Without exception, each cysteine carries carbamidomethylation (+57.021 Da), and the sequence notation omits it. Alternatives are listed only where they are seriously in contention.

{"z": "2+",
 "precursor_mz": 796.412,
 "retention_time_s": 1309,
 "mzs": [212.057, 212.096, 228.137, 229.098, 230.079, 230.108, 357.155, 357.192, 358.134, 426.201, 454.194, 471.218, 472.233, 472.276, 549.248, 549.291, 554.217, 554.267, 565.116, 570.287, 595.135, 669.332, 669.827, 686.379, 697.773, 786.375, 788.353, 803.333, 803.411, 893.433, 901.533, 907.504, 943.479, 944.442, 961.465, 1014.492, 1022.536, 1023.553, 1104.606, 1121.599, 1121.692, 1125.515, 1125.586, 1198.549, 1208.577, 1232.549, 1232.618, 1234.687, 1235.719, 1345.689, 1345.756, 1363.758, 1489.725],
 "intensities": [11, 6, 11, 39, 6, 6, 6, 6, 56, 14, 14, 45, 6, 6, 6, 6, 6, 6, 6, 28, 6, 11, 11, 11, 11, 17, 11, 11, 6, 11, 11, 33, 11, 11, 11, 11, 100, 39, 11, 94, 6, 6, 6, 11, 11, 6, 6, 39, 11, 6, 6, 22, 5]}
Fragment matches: y9 (907.504), y10 (1022.536), y11 (1121.599), y12 (1234.687), b3 (358.134), b4 (471.218), b5 (570.287), b4-NH3 (454.194)
Matches:
#1 NNELVDTSSLSTAIK (very likely, 90%)
Modifications: none
Elemental formula: C66H114N18O27
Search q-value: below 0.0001
Order not shown by the fragments: N1-E3, T7-K15

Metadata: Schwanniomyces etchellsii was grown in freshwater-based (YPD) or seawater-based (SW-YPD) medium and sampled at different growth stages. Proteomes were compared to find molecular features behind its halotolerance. Experimental condition: organism: Schwanniomyces etchellsii; strain: CECT 11406; material: yeast cells. Proteins were proteolysed with trypsin. Which instrument? TripleTOF 6600+.